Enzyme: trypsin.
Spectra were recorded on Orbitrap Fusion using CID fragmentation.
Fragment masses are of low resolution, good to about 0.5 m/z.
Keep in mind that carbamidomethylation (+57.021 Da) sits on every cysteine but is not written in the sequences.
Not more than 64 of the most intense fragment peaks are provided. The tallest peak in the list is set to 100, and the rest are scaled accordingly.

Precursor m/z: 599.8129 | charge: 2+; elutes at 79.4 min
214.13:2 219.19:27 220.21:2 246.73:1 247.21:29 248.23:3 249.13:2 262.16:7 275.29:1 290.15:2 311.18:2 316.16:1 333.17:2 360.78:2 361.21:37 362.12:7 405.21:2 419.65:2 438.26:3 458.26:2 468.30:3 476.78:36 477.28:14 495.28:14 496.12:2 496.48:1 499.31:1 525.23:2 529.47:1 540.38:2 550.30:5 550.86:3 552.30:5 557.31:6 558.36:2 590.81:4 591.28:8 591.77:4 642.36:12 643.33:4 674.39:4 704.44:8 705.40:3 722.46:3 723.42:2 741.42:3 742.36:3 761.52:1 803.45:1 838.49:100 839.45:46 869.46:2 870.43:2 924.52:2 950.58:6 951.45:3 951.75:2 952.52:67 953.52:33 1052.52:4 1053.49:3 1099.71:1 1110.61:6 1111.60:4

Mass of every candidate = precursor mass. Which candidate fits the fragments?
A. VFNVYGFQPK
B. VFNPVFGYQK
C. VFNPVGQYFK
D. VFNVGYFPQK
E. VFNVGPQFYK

B
b and y ions matched in the spectrum: 9 for A, 19 for B, 14 for C, 11 for D and 10 for E.

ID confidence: near certain, 99%
Fragment matches:
- y7, 838.49
- y8, 952.52
- y7 M+1, 839.45
- b3, 361.21
- y8++, 476.78
- y8 M+1, 953.52
- b2, 247.21
- a2, 219.19
- y4-H2O, 477.28
- y4, 495.28
- y5, 642.36
- b6, 704.44
- b3 M+1, 362.12
- b5, 557.31
- y9++, 550.30
- prec-H2O++, 590.81
- y5 M+1, 643.33
- b9, 1052.52
- b6 M+1, 705.40
- y6, 741.42
- b9 M+1, 1053.49
- y3, 438.26
- a3, 333.17
- b4, 458.26
- b5 M+1, 558.36
- b8, 924.52
- y4 M+1, 496.12